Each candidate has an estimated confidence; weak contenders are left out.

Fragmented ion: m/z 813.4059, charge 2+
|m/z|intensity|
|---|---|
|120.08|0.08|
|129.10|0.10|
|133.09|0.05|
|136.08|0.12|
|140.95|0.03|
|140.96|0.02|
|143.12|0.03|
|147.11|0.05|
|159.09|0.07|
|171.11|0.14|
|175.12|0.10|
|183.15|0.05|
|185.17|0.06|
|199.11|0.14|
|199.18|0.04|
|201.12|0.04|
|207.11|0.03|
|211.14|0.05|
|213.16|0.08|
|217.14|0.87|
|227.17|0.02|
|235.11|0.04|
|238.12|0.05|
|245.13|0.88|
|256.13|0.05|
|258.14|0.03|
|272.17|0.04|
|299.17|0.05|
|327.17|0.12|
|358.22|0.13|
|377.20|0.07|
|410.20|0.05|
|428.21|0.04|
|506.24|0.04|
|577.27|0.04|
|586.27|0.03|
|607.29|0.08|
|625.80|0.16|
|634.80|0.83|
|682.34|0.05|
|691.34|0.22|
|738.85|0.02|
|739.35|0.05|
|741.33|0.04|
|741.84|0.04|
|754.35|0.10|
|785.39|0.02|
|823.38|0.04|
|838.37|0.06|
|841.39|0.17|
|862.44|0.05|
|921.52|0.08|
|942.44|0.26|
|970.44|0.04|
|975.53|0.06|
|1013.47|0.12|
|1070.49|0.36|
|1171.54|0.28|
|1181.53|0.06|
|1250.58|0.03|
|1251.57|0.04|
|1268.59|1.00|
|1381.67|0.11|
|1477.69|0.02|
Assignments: 175.12: y1 | 377.20: y3 | 506.24: y4 | 607.29: y5 | 754.35: y6 | 841.39: y7 | 942.44: y8 | 1013.47: y9 | 1070.49: y10 | 1171.54: y11 | 586.27: y11^2 | 1268.59: y12 | 634.80: y12^2 | 1381.67: y13 | 691.34: y13^2 | 245.13: b2 | 358.22: b3 | 823.38: y7-18 | 577.27: y11-18^2 | 1250.58: y12-18 | 1251.57: y12-17 | 625.80: y12-18^2 | 682.34: y13-18^2 | 217.14: a2 | 171.11: internal PT-28 | 183.15: internal LP-28 | 199.11: internal PT | 199.18: internal IL-28 | 207.11: internal SF-28 | 211.14: internal LP | 227.17: internal IL | 235.11: internal SF | 238.12: internal PTG-18 | 256.13: internal PTG | 327.17: internal PTGA | 428.21: internal PTGAT | 120.08: immonium F
Top hit: MILPTGATSFTEAMR, probability 0.99
Modifications: none
Molecular formula: C70H116N18O22S2
Bonds covered: 12 of 14
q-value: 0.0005
Taxon: Psylliodes chrysocephalus
Cleavage: one end was not made by the enzyme

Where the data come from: This sample is of Psylliodes chrysocephalus origin. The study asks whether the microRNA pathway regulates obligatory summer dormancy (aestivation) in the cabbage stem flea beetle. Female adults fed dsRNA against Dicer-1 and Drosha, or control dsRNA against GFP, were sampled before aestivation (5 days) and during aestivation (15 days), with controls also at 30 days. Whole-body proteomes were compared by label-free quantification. Conditions of this sample: material: whole body, adult females (pool of 4). Digest: trypsin. The fragmentation method was HCD, and the measurements were made on Q Exactive.